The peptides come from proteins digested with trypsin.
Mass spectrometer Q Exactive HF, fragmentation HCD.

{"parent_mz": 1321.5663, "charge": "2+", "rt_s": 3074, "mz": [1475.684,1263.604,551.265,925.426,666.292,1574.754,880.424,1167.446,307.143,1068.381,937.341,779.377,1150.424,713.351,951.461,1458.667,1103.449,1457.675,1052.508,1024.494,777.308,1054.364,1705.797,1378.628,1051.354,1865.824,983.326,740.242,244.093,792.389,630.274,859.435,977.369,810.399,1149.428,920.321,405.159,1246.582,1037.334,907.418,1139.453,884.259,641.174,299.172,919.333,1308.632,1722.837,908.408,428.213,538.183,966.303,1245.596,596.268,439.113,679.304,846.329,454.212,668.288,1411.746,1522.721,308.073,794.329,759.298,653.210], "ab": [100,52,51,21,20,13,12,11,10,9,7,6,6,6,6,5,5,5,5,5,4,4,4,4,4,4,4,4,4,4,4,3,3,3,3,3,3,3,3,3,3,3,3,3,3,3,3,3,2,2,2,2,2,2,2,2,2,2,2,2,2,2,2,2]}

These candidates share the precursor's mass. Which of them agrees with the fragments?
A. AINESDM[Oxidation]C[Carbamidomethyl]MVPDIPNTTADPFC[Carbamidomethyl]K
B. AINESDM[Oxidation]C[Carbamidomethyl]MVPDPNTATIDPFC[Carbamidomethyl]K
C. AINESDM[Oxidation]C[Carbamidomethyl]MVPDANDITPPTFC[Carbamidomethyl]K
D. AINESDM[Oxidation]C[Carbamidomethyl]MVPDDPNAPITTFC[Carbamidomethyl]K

Candidate B, AINESDM[Oxidation]C[Carbamidomethyl]MVPDPNTATIDPFC[Carbamidomethyl]K.

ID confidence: firm
Assignments: NE internal at 244.093, b3 at 299.172, y2 at 307.143, M[Oxidation]C[Carbamidomethyl] internal at 308.073, PFC[Carbamidomethyl] internal at 405.159, b4 at 428.213, M[Oxidation]C[Carbamidomethyl]M internal at 439.113, y3 at 454.212, M[Oxidation]C[Carbamidomethyl]MV internal at 538.183, y4 at 551.265, PDPNTA internal at 596.268, b6 at 630.274, y5 at 666.292, b7-H2O at 759.298, b7 at 777.308, y6 at 779.377, y7 at 880.424, b8-H2O at 919.333, b8-NH3 at 920.321, b8 at 937.341, y8 at 951.461, b9-NH3 at 1051.354, y9 at 1052.508, b9 at 1068.381, b10-CH4SO at 1103.449, a10 at 1139.453, b10-H2O at 1149.428, b10-NH3 at 1150.424, b10 at 1167.446, y11-H2O at 1245.596, y11-NH3 at 1246.582, y11 at 1263.604, y12 at 1378.628, y13-H2O at 1457.675, y13-NH3 at 1458.667, y13 at 1475.684, y14 at 1574.754, y15 at 1705.797, y16 at 1865.824